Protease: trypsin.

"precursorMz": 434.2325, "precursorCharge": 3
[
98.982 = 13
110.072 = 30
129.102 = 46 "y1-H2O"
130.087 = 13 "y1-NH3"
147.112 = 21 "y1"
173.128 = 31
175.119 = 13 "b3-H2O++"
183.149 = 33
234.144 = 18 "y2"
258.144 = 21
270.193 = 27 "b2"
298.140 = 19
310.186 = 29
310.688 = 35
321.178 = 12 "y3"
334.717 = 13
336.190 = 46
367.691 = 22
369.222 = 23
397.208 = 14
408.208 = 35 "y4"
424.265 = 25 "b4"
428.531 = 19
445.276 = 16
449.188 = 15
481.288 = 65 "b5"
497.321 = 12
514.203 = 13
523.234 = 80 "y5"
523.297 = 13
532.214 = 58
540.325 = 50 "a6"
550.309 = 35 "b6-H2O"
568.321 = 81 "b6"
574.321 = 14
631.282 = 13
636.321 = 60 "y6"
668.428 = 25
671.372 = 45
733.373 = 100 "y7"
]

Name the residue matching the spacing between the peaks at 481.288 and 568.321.
It works out to 87.033, which fits serine (S) (residue mass 87.032).

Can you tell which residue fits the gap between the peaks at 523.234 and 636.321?
The gap amounts to 113.087; the matching residue is leucine or isoleucine (L/I) at residue mass 113.084.

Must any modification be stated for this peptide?
Nope.

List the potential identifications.
RLPGGSPLDSSSK (very high)